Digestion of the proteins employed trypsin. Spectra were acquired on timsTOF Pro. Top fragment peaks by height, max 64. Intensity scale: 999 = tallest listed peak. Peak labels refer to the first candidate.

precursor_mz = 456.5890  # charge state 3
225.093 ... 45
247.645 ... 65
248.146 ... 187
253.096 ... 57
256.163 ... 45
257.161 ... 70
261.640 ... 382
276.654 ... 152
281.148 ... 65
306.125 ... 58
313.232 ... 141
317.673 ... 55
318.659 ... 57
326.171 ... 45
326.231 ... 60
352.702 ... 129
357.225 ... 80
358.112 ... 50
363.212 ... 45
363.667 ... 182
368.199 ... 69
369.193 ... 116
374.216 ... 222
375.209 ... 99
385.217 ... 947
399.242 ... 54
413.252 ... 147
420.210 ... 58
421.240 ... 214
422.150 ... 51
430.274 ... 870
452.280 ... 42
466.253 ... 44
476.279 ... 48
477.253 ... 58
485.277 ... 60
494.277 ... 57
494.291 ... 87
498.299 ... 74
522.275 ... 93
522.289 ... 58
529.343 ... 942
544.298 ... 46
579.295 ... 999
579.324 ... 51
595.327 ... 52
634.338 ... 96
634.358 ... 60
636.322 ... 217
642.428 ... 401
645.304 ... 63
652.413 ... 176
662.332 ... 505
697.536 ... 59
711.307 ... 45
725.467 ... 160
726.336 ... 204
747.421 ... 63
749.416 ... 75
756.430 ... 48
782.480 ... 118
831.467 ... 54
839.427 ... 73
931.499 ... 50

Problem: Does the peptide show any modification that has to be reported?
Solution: Yes. Mods: oxidation on M6.

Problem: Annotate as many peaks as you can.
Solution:
m/z 430.274: y4
m/z 529.343: y5
m/z 642.428: y6
m/z 385.217: b3
m/z 522.275: b4
m/z 261.640: b4^2
m/z 579.295: b5
m/z 726.336: b6
m/z 363.667: b6^2
m/z 420.210: b7^2
m/z 257.161: y2-NH3
m/z 413.252: y4-NH3
m/z 725.467: y7-CH4SO
m/z 782.480: y8-CH4SO
m/z 281.148: b5-H2O^2
m/z 662.332: b6-CH4SO
m/z 931.499: b9-CH4SO
m/z 357.225: a3
m/z 494.277: a4
m/z 256.163: int VGV

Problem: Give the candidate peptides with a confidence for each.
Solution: RLDHGM[Oxidation]IVGVVR [secure, 99%]